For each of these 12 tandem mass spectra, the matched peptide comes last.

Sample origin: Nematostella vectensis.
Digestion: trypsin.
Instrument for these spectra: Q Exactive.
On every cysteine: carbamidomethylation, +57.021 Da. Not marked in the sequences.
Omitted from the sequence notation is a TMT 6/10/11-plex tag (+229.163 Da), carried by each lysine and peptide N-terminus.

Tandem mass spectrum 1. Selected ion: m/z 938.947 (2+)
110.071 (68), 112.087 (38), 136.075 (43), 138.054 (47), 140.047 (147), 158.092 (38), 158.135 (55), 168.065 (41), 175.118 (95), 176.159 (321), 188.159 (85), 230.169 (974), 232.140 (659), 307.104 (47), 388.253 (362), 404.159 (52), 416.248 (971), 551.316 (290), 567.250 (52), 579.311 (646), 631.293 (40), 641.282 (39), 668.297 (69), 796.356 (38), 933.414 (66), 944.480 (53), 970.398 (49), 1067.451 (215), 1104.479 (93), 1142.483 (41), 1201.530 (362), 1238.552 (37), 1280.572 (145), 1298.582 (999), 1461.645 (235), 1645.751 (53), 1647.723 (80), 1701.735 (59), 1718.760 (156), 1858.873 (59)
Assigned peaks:
110.071 → immonium H
112.087 → immonium R-NH3
136.075 → immonium Y
158.092 → y1-NH3
175.118 → y1
230.169 → intact tag
232.140 → y2
388.253 → a1
416.248 → b1
551.316 → a2
567.250 → y5
579.311 → b2
631.293 → int(PPGNHQ)
641.282 → y12-NH3 2+
668.297 → y6
796.356 → y7
933.414 → y8
944.480 → b6
1104.479 → y10
1201.530 → y11
1280.572 → y12-H2O
1298.582 → y12
1461.645 → y13
1645.751 → b12
Likeliest peptide: WYPPGNHQTGYDGR (confidence 0.99)
Residues whose order the peaks leave open: G5-N6, G10-D12

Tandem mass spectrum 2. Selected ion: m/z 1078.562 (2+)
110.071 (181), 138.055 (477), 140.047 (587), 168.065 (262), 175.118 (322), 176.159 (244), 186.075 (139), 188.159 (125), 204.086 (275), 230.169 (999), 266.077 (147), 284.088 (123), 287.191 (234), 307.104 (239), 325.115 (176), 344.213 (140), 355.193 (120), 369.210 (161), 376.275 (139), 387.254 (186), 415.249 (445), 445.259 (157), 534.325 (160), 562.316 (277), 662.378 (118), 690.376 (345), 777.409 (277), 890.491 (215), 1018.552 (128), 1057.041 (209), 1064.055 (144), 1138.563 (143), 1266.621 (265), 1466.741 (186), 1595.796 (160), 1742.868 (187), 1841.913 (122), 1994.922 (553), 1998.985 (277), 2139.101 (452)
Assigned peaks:
175.118 → y1
230.169 → intact tag
287.191 → b1
387.254 → a2
415.249 → b2
534.325 → a3
562.316 → b3
662.378 → a4
690.376 → b4
777.409 → b5
890.491 → b6
1018.552 → b7
1138.563 → y11
1266.621 → y12
1466.741 → y14
Likeliest peptide: GQFQSIQTSASTLSQSTR (confidence 0.90)
Residues whose order the peaks leave open: T8-T17

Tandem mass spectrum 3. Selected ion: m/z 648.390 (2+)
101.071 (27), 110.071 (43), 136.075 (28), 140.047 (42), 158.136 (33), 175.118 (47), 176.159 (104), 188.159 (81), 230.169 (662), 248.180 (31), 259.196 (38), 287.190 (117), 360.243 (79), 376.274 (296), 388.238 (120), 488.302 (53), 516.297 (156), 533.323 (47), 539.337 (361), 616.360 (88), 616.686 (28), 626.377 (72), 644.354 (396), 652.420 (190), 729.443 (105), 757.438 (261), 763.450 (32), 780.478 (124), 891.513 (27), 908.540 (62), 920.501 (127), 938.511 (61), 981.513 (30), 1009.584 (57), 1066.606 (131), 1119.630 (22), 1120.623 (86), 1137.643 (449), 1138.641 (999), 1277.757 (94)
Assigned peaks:
101.071 → immonium Q
136.075 → immonium Y
230.169 → intact tag
259.196 → a1
287.190 → b1
360.243 → a2
376.274 → y1
388.238 → b2
488.302 → a3
516.297 → b3
539.337 → y2
616.360 → a4
644.354 → b4
652.420 → y3
729.443 → a5
757.438 → b5
763.450 → y4-NH3
780.478 → y4
891.513 → y5-NH3
908.540 → y5
920.501 → b6
1009.584 → y6
Likeliest peptide: GTQQIYK (confidence 0.99)
Residues whose order the peaks leave open: none

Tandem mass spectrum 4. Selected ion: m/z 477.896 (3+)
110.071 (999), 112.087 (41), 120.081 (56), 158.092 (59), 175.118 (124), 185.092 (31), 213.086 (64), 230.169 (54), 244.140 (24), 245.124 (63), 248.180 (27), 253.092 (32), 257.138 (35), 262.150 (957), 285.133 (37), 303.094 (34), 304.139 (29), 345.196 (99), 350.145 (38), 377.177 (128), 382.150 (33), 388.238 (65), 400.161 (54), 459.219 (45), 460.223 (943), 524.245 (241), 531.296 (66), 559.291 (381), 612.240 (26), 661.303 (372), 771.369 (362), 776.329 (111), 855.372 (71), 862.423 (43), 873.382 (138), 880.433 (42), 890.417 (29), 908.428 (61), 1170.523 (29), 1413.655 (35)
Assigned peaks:
110.071 → immonium H
112.087 → immonium R-NH3
120.081 → immonium F
158.092 → y1-NH3
175.118 → y1
185.092 → int(PD-CO)
213.086 → int(PD)
230.169 → intact tag
244.140 → y2-H2O
245.124 → y2-NH3
253.092 → int(DH)
257.138 → int(HF-CO)
262.150 → y2
285.133 → int(HF)
345.196 → b1
350.145 → int(PDH)
377.177 → y3
400.161 → int(DHF)
460.223 → b2
524.245 → y4
531.296 → a3
559.291 → b3
612.240 → int(PDHFD)
661.303 → y5
771.369 → b5
776.329 → y6
855.372 → y7-H2O
873.382 → y7
880.433 → a6
890.417 → b6-H2O
908.428 → b6
1170.523 → b8
Likeliest peptide: DDVPDHFDSR (confidence 0.99)
Residues whose order the peaks leave open: none

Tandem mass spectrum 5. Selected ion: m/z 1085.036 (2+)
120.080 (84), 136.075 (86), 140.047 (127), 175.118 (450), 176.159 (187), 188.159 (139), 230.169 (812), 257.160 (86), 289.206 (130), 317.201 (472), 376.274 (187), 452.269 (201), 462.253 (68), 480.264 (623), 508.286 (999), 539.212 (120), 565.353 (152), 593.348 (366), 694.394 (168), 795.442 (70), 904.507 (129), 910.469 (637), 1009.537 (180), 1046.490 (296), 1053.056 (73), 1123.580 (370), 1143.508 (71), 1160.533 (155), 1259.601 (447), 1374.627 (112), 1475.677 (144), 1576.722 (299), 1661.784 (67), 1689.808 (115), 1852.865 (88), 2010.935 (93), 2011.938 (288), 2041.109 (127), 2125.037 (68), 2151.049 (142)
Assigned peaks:
120.080 → immonium F
136.075 → immonium Y
175.118 → y1
230.169 → intact tag
257.160 → y2-NH3
289.206 → a1
317.201 → b1
452.269 → a2
462.253 → b2-H2O
480.264 → b2
508.286 → y4
539.212 → int(PYYD)
565.353 → a3
593.348 → b3
694.394 → b4
795.442 → b5
910.469 → b6
1009.537 → b7
1046.490 → y8
1123.580 → b8
1143.508 → y9-NH3
1160.533 → y9
1259.601 → y10
1374.627 → y11
1475.677 → y12
1576.722 → y13
1661.784 → b12
1689.808 → y14
1852.865 → y15
Likeliest peptide: SYITTDVNPYYDSFVR (confidence 0.99)
Residues whose order the peaks leave open: P9-D12, S13-V15

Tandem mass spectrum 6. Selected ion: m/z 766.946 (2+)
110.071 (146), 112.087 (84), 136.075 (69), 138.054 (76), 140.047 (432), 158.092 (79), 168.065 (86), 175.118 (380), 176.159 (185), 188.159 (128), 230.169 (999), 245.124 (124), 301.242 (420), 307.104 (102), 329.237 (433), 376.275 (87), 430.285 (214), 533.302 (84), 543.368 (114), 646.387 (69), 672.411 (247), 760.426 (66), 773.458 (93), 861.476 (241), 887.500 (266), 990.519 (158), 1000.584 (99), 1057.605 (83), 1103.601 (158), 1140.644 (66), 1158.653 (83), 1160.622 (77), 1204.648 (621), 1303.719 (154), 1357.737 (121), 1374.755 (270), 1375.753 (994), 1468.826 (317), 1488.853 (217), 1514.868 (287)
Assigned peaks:
112.087 → immonium R-NH3
158.092 → y1-NH3
175.118 → y1
230.169 → intact tag
245.124 → y2-NH3
301.242 → a1
329.237 → b1
430.285 → b2
533.302 → y5
543.368 → b3
646.387 → y6
672.411 → b4
760.426 → y7
773.458 → b5
861.476 → y8
887.500 → b6
990.519 → y9
1000.584 → b7
1057.605 → b8
1103.601 → y10
1140.644 → b9-H2O
1158.653 → b9
1204.648 → y11
Likeliest peptide: VTLETNLGTLSR (confidence 0.99)
Residues whose order the peaks leave open: L10-S11

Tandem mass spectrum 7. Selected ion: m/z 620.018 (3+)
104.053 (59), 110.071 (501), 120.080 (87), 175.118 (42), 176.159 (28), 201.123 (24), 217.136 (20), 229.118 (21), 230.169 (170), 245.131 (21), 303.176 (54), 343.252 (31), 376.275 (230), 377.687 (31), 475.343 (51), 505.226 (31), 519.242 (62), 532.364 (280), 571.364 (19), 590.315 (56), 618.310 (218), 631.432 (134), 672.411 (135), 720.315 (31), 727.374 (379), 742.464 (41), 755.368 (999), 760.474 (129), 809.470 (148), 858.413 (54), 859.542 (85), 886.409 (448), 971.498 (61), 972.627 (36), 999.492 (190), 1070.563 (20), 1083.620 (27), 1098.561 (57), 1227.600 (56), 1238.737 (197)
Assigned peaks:
104.053 → immonium M
110.071 → immonium H
201.123 → int(VE-CO)
217.136 → int(ML-CO)
229.118 → int(VE)
230.169 → intact tag
245.131 → int(ML)
376.275 → y1
475.343 → y2
519.242 → b2
532.364 → y3
590.315 → a3
618.310 → b3
631.432 → y4
727.374 → a4
742.464 → y5-H2O
755.368 → b4
760.474 → y5
858.413 → a5
859.542 → y6
886.409 → b5
971.498 → a6
972.627 → y7
999.492 → b6
1070.563 → a7
1098.561 → b7
1227.600 → b8
Likeliest peptide: ECVHMLVEVGVK (confidence 0.99)
Residues whose order the peaks leave open: E1-C2

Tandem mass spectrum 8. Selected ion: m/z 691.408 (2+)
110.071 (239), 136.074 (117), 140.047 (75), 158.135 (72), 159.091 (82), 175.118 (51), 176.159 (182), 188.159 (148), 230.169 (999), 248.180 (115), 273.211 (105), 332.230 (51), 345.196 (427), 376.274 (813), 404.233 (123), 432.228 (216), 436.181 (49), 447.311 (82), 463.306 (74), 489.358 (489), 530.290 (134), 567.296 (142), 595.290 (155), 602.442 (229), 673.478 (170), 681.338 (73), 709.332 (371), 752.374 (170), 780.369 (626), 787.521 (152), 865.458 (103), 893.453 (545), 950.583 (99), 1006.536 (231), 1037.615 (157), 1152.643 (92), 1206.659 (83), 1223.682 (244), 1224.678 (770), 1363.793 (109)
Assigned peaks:
136.074 → immonium Y
230.169 → intact tag
345.196 → b1
376.274 → y1
404.233 → a2
432.228 → b2
436.181 → int(SYNA)
489.358 → y2
567.296 → a3
595.290 → b3
602.442 → y3
673.478 → y4
681.338 → a4
709.332 → b4
752.374 → a5
780.369 → b5
787.521 → y5
865.458 → a6
893.453 → b6
950.583 → y6
1006.536 → b7
1037.615 → y7
Likeliest peptide: DSYNAIIK (confidence 0.99)
Residues whose order the peaks leave open: none

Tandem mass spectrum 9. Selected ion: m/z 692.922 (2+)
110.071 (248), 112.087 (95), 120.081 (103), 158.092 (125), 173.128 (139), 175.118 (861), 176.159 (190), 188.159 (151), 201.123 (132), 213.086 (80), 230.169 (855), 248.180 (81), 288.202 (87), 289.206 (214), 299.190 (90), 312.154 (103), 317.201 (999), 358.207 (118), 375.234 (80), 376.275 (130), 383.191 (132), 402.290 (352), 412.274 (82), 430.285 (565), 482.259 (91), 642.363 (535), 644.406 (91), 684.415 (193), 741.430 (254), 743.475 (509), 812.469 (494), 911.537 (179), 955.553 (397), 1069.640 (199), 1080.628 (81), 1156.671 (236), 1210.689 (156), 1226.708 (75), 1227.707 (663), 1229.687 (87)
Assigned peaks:
112.087 → immonium R-NH3
158.092 → y1-NH3
173.128 → int(SI-CO)
175.118 → y1
201.123 → int(SI)
213.086 → int(PD)
230.169 → intact tag
288.202 → y2
289.206 → a1
312.154 → int(PDV)
317.201 → b1
358.207 → y3-NH3
375.234 → y3
383.191 → int(PDVA)
402.290 → a2
412.274 → b2-H2O
430.285 → b2
482.259 → int(PDVAV)
642.363 → b4
644.406 → y6
741.430 → b5
743.475 → y7
812.469 → b6
911.537 → b7
955.553 → y9
Likeliest peptide: SLPDVAVVSIR (confidence 0.99)
Residues whose order the peaks leave open: P3-D4

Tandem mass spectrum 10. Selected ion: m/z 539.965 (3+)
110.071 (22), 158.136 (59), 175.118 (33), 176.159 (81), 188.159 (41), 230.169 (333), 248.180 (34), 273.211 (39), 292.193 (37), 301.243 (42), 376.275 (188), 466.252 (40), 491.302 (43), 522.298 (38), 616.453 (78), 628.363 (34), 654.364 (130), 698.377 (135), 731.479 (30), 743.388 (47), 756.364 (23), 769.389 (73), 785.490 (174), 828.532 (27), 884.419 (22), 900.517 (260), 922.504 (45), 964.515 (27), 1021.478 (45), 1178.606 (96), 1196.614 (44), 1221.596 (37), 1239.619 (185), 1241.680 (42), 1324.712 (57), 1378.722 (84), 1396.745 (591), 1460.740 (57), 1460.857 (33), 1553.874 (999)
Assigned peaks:
230.169 → intact tag
376.275 → y1
491.302 → y2
654.364 → y3
769.389 → y4
785.490 → b3-CH4SO
884.419 → y5
900.517 → b4-CH4SO
964.515 → b4
1178.606 → b6-CH4SO
1241.680 → y6
Likeliest peptide: M[Oxidation]KDDYDK (confidence 0.90)
Residues whose order the peaks leave open: none

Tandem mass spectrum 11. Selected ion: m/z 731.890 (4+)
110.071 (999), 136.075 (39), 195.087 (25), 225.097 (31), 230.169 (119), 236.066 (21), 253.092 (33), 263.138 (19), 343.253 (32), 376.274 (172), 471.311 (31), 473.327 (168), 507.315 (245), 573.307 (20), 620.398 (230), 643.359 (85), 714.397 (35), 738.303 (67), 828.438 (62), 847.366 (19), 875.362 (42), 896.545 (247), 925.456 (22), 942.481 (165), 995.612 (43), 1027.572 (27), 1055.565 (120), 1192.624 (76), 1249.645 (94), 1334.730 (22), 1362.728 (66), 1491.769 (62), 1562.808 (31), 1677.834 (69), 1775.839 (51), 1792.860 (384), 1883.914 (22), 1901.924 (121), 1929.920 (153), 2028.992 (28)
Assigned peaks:
110.071 → immonium H
136.075 → immonium Y
195.087 → int(HG)
225.097 → int(DH-CO)
230.169 → intact tag
253.092 → int(DH)
263.138 → int(VY)
343.253 → b1
376.274 → y1
471.311 → b2
507.315 → y2
620.398 → y3
643.359 → b4
714.397 → b5
828.438 → b6
896.545 → y5
925.456 → b7-NH3
942.481 → b7
995.612 → y6
1027.572 → a8
1055.565 → b8
1192.624 → b9
1249.645 → b10
1334.730 → a11
1362.728 → b11
1491.769 → b12
1562.808 → b13
1677.834 → b14
1775.839 → b15-NH3
1792.860 → b15
1901.924 → a16
1929.920 → b16
2028.992 → b17
Likeliest peptide: LQGDANNLHGIEADDHVYLLMK (confidence 0.99)
Residues whose order the peaks leave open: G3-D4, Y18-L19

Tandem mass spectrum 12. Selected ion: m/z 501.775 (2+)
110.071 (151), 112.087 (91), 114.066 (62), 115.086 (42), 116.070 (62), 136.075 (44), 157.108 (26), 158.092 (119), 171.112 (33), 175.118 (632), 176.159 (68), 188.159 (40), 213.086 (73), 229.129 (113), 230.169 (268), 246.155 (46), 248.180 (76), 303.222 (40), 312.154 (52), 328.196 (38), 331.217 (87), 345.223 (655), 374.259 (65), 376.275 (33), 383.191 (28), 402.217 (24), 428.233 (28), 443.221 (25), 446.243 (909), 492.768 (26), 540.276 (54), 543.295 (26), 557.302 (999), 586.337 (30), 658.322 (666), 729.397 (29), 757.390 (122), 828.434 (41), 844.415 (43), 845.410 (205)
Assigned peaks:
112.087 → immonium R-NH3
157.108 → y1-H2O
158.092 → y1-NH3
171.112 → int(VA)
175.118 → y1
213.086 → int(DP)
229.129 → y2-NH3
230.169 → intact tag
246.155 → y2
303.222 → a1
312.154 → int(PDV)
328.196 → y3-NH3
331.217 → b1
345.223 → y3
383.191 → int(PDVA)
428.233 → b2-H2O
443.221 → y4-NH3
446.243 → b2
492.768 → parent-H2O 2+
540.276 → y5-NH3
543.295 → b3
557.302 → y5
658.322 → b4
729.397 → a5
757.390 → b5
828.434 → b6
Likeliest peptide: TDPDVAR (confidence 0.99)
Residues whose order the peaks leave open: none